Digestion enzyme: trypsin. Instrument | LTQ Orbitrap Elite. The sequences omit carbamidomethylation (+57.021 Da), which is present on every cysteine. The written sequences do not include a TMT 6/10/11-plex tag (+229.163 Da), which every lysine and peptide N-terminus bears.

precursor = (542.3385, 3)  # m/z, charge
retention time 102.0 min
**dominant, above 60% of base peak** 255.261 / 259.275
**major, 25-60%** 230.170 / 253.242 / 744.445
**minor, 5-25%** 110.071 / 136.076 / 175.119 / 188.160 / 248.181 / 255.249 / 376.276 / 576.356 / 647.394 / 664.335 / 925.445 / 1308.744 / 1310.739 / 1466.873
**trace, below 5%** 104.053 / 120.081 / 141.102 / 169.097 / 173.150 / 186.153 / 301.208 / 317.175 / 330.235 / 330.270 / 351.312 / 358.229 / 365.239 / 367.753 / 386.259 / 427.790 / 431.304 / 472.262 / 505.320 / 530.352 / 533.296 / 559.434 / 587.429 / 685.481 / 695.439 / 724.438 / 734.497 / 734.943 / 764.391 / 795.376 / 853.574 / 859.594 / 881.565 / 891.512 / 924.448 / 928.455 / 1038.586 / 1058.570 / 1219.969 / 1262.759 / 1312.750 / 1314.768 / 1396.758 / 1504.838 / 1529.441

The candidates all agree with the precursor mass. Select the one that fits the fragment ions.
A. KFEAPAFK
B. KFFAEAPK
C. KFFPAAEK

The answer is C.

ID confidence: secure, 99%
What each peak is: immonium F at 120.081, cleaved tag at 230.170, b2++ at 367.753, y1+ at 376.276, y2+ at 505.320, a1+ at 559.434, y3+ at 576.356, b1+ at 587.429, y4+ at 647.394, b2+ at 734.497, y5+ at 744.445, a3+ at 853.574, b3+ at 881.565, y6+ at 891.512, y7+ at 1038.586